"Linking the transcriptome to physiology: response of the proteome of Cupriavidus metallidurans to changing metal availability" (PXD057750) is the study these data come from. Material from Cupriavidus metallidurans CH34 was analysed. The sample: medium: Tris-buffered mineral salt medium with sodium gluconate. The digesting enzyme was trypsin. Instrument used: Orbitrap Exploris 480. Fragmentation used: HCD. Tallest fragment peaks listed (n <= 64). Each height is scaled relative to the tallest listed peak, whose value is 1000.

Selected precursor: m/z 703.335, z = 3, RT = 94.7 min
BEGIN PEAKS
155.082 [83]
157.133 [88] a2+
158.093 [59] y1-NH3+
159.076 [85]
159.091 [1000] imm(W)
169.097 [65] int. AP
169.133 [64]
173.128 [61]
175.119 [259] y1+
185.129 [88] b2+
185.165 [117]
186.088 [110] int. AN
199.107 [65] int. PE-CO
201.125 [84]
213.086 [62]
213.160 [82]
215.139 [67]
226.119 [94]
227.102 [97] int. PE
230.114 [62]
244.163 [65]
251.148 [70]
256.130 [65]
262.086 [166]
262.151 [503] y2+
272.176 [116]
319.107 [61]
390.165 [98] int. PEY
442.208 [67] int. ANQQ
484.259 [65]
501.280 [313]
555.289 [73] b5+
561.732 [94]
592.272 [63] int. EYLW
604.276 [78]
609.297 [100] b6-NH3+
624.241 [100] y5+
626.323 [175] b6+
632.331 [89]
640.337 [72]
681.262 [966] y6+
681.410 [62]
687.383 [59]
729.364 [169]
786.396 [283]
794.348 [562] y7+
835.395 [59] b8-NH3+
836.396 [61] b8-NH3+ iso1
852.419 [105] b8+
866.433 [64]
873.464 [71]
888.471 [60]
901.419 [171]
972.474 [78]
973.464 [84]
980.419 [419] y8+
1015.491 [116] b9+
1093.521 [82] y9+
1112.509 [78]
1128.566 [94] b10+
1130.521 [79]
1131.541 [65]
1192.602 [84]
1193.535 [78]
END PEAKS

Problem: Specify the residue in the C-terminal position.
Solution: Arginine, symbol R.

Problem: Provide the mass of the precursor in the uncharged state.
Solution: Using (m/z − 1.00728) × 3, the mass is 2106.983 Da.

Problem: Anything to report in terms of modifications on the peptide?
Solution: Yes, the following: carbamidomethylation on C14.

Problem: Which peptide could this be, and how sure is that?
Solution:
1. LANQQAPEYLWIGC(cam)SDSR, probability 99%
Another precursor seems to contribute: NM(ox)ITGAAQM(ox)DGAILVC(cam)SAADGPMPQTR [z=4] - b2+ 262.086, y4+ 501.280, b6+ 604.276, y7+ 786.396, y8+ 901.419, y11+ 1130.521